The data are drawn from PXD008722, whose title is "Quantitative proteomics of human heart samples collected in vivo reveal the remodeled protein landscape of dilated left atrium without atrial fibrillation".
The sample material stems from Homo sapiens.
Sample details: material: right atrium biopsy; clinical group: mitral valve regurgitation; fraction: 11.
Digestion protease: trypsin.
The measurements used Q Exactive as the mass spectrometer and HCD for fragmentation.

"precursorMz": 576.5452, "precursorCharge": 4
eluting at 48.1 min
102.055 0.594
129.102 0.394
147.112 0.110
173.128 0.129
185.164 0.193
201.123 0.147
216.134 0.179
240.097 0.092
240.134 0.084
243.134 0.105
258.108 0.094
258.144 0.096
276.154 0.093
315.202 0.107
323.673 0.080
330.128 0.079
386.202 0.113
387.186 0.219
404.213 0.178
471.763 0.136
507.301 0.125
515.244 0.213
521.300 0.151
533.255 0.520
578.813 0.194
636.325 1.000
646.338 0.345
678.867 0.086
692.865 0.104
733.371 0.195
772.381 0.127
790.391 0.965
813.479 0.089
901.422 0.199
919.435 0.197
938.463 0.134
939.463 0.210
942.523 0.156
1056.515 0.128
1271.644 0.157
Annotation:
y1 147.112
y2 276.154
y3 404.213
y4 533.255
y5 646.338
y5++ 323.673
y6 733.371
y7 790.391
y8 919.435
b2 216.134
b3 315.202
b7 813.479
b8 942.523
b8++ 471.763
b9++ 521.300
b10++ 578.813
b11 1271.644
b11++ 636.325
b12++ 692.865
y1-H2O 129.102
y2-H2O 258.144
y3-H2O 386.202
y3-NH3 387.186
y4-H2O 515.244
y7-H2O 772.381
y8-H2O 901.422
SL-CO internal 173.128
SL internal 201.123
EQ-H2O internal 240.097
LE internal 243.134
EQ internal 258.108
VDD internal 330.128
E immonium 102.055
Leading candidate: SKVKLEQQ[Deamidated]VDDLEGSLEQEK (good) or SKVKLEQ[Deamidated]QVDDLEGSLEQEK (speculative)
Too few site-determining ions to place the modification firmly.
Calculated mass: 2302.1540 Da
Precursor error: -1.0 ppm
Intensity explained: 89%
Species: Homo sapiens
Order not fixed by the main ion series: S1-K2, K4-Q7